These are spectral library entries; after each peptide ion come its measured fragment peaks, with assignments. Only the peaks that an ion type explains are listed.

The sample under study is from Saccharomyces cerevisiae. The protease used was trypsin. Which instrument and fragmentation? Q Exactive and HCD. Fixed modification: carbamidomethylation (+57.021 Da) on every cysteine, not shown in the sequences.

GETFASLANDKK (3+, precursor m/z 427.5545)
102.056: 17 immonium E
120.081: 100 immonium F
129.103: 18 y1-H2O
129.594: 5 y2-NH3^2+
130.087: 3 y1-NH3
138.107: 3 y2^2+
147.113: 7 y1
159.077: 61 a2
173.129: 7 int(SL-CO)
187.072: 32 b2
191.118: 11 int(FA-CO)
201.123: 5 int(SL)
219.113: 8 int(FA)
221.129: 68 int(TF-CO)
231.113: 3 int(TF-H2O)
244.130: 4 y4-NH3^2+
249.123: 27 int(TF)
270.108: 3 b3-H2O
275.208: 21 y2
288.119: 4 b3
320.161: 6 int(TFA)
344.703: 3 y6^2+
388.217: 11 y7^2+
390.235: 5 y3
421.552: 3 precursor-H2O^3+
423.738: 15 y8^2+
487.254: 4 y4-NH3
497.273: 11 y9^2+
504.278: 15 y4
547.796: 9 y10^2+
575.243: 5 b6-H2O
575.314: 29 y5
775.430: 34 y7
846.467: 37 y8
Confidence in the match: confident

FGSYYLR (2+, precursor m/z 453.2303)
86.097: 27 immonium L/I
120.081: 100 immonium F
136.076: 6 immonium Y
158.092: 1 y1-NH3
175.119: 8 y1
177.102: 12 a2
205.098: 20 b2
271.177: 1 y2-NH3
274.119: 1 b3-H2O
288.203: 4 y2
292.130: 4 b3
342.180: 1 y5-H2O^2+
370.691: 4 y6-H2O^2+
434.239: 2 y3-NH3
444.225: 3 precursor-H2O^2+
451.267: 14 y3
614.330: 10 y4
701.363: 19 y5
740.369: 5 y6-H2O
758.384: 32 y6
Confidence in the match: confident